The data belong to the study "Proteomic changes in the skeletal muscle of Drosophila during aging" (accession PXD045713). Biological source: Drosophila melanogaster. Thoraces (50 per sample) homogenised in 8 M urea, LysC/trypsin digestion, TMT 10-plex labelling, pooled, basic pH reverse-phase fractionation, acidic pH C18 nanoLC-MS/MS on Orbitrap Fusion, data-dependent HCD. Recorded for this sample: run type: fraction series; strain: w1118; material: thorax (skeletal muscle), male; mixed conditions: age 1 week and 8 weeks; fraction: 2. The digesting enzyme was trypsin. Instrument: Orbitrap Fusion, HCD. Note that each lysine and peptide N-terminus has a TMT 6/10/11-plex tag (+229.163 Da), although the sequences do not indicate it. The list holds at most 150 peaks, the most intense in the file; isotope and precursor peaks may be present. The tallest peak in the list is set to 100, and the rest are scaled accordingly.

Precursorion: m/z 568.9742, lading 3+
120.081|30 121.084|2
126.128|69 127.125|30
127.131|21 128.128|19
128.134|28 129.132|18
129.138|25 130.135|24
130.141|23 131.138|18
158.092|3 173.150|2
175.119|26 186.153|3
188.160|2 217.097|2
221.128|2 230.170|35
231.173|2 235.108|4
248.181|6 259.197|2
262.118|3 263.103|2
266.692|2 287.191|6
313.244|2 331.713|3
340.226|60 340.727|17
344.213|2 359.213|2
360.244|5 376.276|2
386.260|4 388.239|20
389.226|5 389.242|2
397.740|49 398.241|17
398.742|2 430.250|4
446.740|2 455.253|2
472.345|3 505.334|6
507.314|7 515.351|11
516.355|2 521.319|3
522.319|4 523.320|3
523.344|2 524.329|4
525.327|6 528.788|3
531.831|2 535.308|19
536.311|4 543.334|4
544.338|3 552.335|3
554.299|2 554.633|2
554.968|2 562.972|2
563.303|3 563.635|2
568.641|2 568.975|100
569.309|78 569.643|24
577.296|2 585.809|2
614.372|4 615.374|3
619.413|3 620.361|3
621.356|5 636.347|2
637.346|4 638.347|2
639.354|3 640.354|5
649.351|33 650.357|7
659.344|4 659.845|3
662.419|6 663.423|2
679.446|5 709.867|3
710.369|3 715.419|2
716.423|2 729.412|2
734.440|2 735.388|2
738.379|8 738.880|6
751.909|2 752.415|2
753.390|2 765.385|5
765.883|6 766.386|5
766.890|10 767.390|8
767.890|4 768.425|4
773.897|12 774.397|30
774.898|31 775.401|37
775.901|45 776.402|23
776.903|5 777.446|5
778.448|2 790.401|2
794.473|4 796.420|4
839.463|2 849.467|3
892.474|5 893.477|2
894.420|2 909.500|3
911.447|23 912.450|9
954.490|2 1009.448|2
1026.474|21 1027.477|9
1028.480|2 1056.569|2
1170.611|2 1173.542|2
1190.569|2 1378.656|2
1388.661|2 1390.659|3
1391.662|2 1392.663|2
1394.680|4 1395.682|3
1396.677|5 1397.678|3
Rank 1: GTFNFDDFKR (prob. 99%)
Monoisotopic mass: 1703.9037 Da
Error: -1.7 ppm
Matched intensity: 73%
Protein's organism: Drosophila melanogaster
Measured neutral mass: 1703.901 Da
Explained peaks: 120.081 is imm F, 121.084 is imm F 13C, 126.128 is tag reporter, 127.125 is tag reporter, 127.131 is tag reporter, 128.128 is tag reporter, 128.134 is tag reporter, 129.132 is tag reporter, 129.138 is tag reporter, 130.135 is tag reporter, 130.141 is tag reporter, 131.138 is tag reporter, 158.092 is y1-NH3, 175.119 is y1, 230.170 is intact tag, 231.173 is intact tag 13C, 235.108 is int FD-CO, 259.197 is a1, 262.118 is int FN, 263.103 is int FD, 266.692 is y2++, 287.191 is b1, 331.713 is y3-NH3++, 340.226 is y3++, 340.727 is y3++ 13C, 360.244 is a2, 388.239 is b2, 389.226 is y4-NH3++, 389.242 is b2 13C, 397.740 is y4++, 398.241 is y4++ 13C, 398.742 is y4++ 13C2, 446.740 is y5-NH3++, 455.253 is y5++, 505.334 is int FK, 507.314 is a3, 515.351 is y2-NH3, 516.355 is y2-NH3 13C, 528.788 is y6++, 535.308 is b3, 536.311 is b3 13C, 562.972 is precursor-H2O+++, 563.303 is precursor-NH3+++, 563.635 is precursor-NH3+++ 13C, 568.975 is precursor+++, 569.309 is precursor+++ 13C, 569.643 is precursor+++ 13C2, 577.296 is y7-NH3++, 585.809 is y7++, 620.361 is int DFK, 621.356 is a4, 649.351 is b4, 650.357 is b4 13C, 659.344 is y8++, 659.845 is y8++ 13C, 662.419 is y3-NH3, 663.423 is y3-NH3 13C, 679.446 is y3, 709.867 is y9++, 710.369 is y9++ 13C, 735.388 is int DDFK, 768.425 is a5, 777.446 is y4-NH3, 778.448 is y4-NH3 13C, 794.473 is y4, 796.420 is b5, 892.474 is y5-NH3, 893.477 is y5-NH3 13C, 894.420 is b6-NH3, 909.500 is y5, 911.447 is b6, 912.450 is b6 13C, 1009.448 is b7-NH3, 1026.474 is b7, 1027.477 is b7 13C, 1028.480 is b7 13C2, 1056.569 is y6, 1170.611 is y7, 1173.542 is b8